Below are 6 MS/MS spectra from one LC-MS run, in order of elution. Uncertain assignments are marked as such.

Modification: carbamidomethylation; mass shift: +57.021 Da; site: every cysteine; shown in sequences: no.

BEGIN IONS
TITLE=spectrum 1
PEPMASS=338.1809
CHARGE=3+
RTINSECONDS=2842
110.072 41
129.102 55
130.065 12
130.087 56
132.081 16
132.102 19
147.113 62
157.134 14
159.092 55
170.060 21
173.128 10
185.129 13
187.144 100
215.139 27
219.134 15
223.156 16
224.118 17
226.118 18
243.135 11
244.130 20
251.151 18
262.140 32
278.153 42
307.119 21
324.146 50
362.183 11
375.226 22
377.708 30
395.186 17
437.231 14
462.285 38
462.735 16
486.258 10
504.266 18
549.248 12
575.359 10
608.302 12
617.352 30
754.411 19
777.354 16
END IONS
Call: AWHIELDK isolated at M+1
Conf.: very strong
Alternative assignments: none in contention
Marked peaks: {"147.113": "y_1", "262.140": "y_2", "375.226": "y_3", "504.266": "y_4", "617.352": "y_5", "754.411": "y_6", "377.708": "y_6 2+", "395.186": "b_3", "129.102": "y_1-H2O", "130.087": "y_1-NH3", "244.130": "y_2-H2O", "486.258": "y_4-H2O", "437.231": "int(WHI)", "110.072": "H immonium", "159.092": "W immonium"}

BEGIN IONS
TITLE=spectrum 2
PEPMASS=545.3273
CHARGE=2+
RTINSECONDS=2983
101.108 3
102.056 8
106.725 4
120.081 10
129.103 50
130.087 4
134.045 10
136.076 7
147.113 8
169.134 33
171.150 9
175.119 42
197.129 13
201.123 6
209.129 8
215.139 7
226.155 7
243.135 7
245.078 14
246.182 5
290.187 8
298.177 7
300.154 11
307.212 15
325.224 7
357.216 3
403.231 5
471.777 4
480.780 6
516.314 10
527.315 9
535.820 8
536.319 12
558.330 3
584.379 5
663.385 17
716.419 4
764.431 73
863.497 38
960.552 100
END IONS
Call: KPVTFLIDR isolated at M+1
Conf.: very strong
Alternative assignments: none in contention
Marked peaks: {"175.119": "y_1", "403.231": "y_3", "516.314": "y_4", "663.385": "y_5", "764.431": "y_6", "863.497": "y_7", "960.552": "y_8", "480.780": "y_8 2+", "226.155": "b_2", "325.224": "b_3", "471.777": "y_8-H2O 2+", "209.129": "b_2-NH3", "307.212": "b_3-H2O", "101.108": "a_1", "535.820": "prec-H2O 2+", "536.319": "prec-NH3 2+", "169.134": "int(PV-CO)", "197.129": "int(PV)", "201.123": "int(VT)", "298.177": "int(PVT)", "558.330": "int(PVTFL)", "120.081": "F immonium"}

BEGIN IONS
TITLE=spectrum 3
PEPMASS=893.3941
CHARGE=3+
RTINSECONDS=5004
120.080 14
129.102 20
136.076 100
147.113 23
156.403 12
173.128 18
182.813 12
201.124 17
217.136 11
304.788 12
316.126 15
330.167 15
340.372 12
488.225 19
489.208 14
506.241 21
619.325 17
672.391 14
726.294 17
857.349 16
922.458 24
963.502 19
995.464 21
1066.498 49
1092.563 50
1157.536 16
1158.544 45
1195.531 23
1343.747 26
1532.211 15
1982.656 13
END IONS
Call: ANETNNVMLTCYAEADNFIQCAK isolated at M+1
Conf.: strong
Alternative assignments: none in contention
Marked peaks: {"147.113": "y_1", "506.241": "y_4", "619.325": "y_5", "995.464": "y_8", "1066.498": "y_9", "129.102": "y_1-H2O", "201.124": "y_2-NH3", "489.208": "y_4-NH3", "857.349": "b_8-NH3", "120.080": "F immonium", "136.076": "Y immonium"}

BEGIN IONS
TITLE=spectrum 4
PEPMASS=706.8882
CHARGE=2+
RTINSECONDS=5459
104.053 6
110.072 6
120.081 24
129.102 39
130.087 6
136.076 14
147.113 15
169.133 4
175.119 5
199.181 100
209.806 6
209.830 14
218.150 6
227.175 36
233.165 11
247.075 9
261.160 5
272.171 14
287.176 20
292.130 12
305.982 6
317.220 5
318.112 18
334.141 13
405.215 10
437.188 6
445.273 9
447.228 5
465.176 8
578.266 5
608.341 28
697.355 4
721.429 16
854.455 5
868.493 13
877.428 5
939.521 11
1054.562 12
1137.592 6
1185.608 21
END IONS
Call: LIMDAFIYQVAK isolated at M+1
Conf.: very strong
Alternative assignments: none in contention
Marked peaks: {"147.113": "y_1", "218.150": "y_2", "317.220": "y_3", "445.273": "y_4", "608.341": "y_5", "721.429": "y_6", "868.493": "y_7", "939.521": "y_8", "1054.562": "y_9", "1185.608": "y_10", "227.175": "b_2", "129.102": "y_1-H2O", "130.087": "y_1-NH3", "199.181": "a_2", "233.165": "int(FI-CO)", "247.075": "int(MD)", "261.160": "int(FI)", "292.130": "int(YQ)", "318.112": "int(MDA)", "334.141": "int(DAF)", "405.215": "int(IYQ)", "447.228": "int(DAFI)", "104.053": "M immonium", "120.081": "F immonium", "136.076": "Y immonium"}

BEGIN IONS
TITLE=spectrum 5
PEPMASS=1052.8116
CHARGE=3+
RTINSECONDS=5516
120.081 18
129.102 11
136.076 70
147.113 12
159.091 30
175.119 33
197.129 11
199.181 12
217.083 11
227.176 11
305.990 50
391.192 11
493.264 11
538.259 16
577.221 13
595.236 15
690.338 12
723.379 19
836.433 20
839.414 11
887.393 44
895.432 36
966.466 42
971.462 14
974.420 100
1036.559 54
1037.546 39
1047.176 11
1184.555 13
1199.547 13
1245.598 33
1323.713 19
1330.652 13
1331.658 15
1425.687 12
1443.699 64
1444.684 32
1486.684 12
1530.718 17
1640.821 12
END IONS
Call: SGSEAYIVGWGQNEFSPTGTLSGYEFTDR isolated at M+1
Conf.: moderate
Alternative assignments: SGSEAYIVGWGQN[+0.9840]EFSPTGTLSGYEFTDR, very weak
Marked peaks for the leading candidate: {"175.119": "y_1", "391.192": "y_3", "538.259": "y_4", "887.393": "y_7", "974.420": "y_8", "1245.598": "y_11", "1443.699": "y_13", "1530.718": "y_14", "595.236": "b_6", "1425.687": "y_13-H2O", "577.221": "b_6-H2O", "217.083": "int(SE)", "120.081": "F immonium", "136.076": "Y immonium", "159.091": "W immonium"}

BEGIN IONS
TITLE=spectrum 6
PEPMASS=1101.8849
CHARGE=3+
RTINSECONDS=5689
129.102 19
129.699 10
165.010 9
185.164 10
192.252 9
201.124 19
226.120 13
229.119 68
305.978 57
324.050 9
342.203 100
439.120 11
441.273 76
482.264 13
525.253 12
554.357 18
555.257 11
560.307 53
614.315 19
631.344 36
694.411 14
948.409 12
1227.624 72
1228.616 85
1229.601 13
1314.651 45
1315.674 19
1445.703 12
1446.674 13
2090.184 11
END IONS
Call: DIIVLSAGCSTGGLENVGLMSPGAEELAGENLK isolated at M+2
Conf.: strong
Alternative assignments: none in contention
Marked peaks: {"560.307": "y_5", "631.344": "y_6", "1227.624": "y_12", "614.315": "y_12 2+", "1314.651": "y_13", "1445.703": "y_14", "229.119": "b_2", "342.203": "b_3", "441.273": "b_4", "554.357": "b_5", "129.102": "y_1-H2O", "694.411": "b_7-H2O", "201.124": "a_2", "226.120": "int(PGA)", "1228.616": "y_12 M+1"}

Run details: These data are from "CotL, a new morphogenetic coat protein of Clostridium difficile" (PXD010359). The sample was prepared from Clostridioides difficile 630. Sample conditions: strain: 630; material: spores; extract: total spore proteins, urea 8 M. Proteolysis: trypsin. Acquisition details: instrument Q Exactive HF, fragmentation HCD.